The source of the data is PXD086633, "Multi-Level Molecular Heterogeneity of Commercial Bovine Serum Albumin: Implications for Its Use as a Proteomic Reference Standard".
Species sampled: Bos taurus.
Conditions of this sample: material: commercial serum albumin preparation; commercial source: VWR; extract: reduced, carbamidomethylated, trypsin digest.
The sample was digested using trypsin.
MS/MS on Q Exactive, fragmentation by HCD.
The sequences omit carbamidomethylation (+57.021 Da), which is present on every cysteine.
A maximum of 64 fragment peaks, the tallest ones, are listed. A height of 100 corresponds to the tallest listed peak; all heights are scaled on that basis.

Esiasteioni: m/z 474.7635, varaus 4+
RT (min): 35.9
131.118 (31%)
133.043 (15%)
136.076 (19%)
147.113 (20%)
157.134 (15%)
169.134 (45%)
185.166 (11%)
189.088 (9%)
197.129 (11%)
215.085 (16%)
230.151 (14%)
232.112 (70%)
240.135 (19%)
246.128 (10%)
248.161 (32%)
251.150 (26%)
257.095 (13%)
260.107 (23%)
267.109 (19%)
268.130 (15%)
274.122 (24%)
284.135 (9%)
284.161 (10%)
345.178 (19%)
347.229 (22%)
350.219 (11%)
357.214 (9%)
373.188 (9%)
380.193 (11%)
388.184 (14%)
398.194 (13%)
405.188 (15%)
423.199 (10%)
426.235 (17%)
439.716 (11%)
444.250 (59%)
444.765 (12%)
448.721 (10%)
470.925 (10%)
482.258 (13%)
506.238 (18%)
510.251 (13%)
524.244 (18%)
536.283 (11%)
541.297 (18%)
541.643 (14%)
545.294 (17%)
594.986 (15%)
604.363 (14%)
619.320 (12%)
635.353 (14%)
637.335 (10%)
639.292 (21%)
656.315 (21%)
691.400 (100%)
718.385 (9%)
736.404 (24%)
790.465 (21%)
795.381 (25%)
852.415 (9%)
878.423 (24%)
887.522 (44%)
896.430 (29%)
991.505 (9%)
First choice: LCVLHEK[+27.9949]TPVSEKVTK (prob. 0.85)
Modifications: formylation on K7
Chemical formula: C83H142N22O26S
Mass error: +3.3 ppm
Cleavages seen: 11 of 15
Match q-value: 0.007
Measured neutral mass: 1895.025 Da
Order taken from the database: H5-T8, E12-K13
Peak labels: 147.11 [y1], 248.16 [y2], 347.23 [y3], 604.36 [y5], 691.40 [y6], 790.47 [y7], 887.52 [y8], 470.93 [y12^3], 541.64 [y14^3], 594.99 [y15^3], 274.12 [b2], 373.19 [b3], 230.15 [y2-18], 991.51 [b8-18], 246.13 [a2], 284.16 [int(PVS)], 345.18 [int(SEK)], 350.22 [int(VLH)], 357.21 [int(EKV)], 380.19 [int(LHE)], 405.19 [int(HEK[+27.9949]-18)], 423.20 [int(HEK[+27.9949])], 510.25 [int(CVLH)], 524.24 [int(HEK[+27.9949]T)], 536.28 [int(LHEK[+27.9949])], 541.30 [int(PVSEK)], 133.04 [immonium C(cam)]